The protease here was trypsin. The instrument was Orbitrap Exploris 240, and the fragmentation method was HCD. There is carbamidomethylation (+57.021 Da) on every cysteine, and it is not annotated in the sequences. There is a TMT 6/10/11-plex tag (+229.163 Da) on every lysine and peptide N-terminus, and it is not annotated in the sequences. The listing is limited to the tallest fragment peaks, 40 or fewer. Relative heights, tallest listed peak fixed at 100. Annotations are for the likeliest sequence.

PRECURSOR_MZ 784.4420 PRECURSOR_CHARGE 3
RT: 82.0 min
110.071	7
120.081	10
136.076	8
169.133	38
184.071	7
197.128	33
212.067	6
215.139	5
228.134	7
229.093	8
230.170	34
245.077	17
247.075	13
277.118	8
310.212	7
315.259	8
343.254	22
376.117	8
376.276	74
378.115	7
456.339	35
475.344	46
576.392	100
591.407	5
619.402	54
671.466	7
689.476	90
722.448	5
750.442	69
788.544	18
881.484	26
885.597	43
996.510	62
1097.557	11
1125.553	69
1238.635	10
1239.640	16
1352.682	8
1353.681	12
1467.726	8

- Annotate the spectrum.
  376.276: y1 | 475.344: y2 | 576.392: y3 | 689.476: y4 | 788.544: y5 | 885.597: y6 | 343.254: b1 | 456.339: b2 | 619.402: b3 | 750.442: b4 | 881.484: b5 | 996.510: b6 | 1125.553: b7 | 1238.635: b8 | 1352.682: b9 | 671.466: y4-H2O | 315.259: a1 | 591.407: a3 | 722.448: a4 | 1097.557: a7 | 169.133: internal-PV-CO | 197.128: internal-PV | 215.139: internal-LT | 228.134: internal-IN | 229.093: internal-NN | 245.077: internal-DE | 247.075: internal-MD | 310.212: internal-PVL | 376.117: internal-MDE | 378.115: internal-MMD | 136.076: immonium Y | 230.170: whole tag | 1353.681: b9 13C

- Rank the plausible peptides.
  1) ILYMMDEINNPVLTVK 99%

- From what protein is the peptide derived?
  Cytochrome c oxidase subunit 2 (Mtco2, P00405), residues 83 to 98 (other genes whose proteins hold it: 1).